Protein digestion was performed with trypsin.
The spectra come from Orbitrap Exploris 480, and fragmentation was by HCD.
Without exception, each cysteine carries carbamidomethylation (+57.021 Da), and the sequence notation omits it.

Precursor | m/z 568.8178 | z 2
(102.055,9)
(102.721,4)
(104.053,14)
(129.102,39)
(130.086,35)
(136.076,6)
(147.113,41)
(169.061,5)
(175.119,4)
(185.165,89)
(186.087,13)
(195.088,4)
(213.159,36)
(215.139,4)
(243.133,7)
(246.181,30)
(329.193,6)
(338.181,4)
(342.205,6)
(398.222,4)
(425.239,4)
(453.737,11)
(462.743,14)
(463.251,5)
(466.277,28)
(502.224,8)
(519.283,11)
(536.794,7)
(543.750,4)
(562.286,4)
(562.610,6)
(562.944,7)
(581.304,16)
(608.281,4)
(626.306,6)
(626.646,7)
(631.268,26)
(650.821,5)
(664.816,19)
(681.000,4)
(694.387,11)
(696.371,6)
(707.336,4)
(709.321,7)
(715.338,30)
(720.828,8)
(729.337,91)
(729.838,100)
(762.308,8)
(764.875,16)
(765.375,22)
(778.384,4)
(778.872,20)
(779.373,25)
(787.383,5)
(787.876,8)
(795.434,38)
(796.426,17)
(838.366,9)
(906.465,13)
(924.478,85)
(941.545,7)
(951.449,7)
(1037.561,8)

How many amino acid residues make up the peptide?
Number of residues: 9.

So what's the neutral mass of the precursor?
Using (m/z − 1.00728) × 2, the mass is 1135.621 Da.

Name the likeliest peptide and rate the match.
VIETIDYRK
Match confidence: 99%

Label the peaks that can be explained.
102.055 → imm(E)
129.102 → y1-H2O
130.086 → y1-NH3
136.076 → imm(Y)
147.113 → y1
185.165 → a2
213.159 → b2
215.139 → internal TI
243.133 → internal IE
342.205 → b3
398.222 → y6 2+
425.239 → b4-H2O
453.737 → y7-H2O 2+
462.743 → y7 2+
466.277 → y3
519.283 → y8 2+
581.304 → y4
694.387 → y5
795.434 → y6
906.465 → y7-H2O
924.478 → y7
1037.561 → y8
Probably co-isolated: GQIETGDNFR (2+, m/z 568.77): y1 175.119, b2 186.087, y5 608.281, y6 709.321, y7 838.366, y8 951.449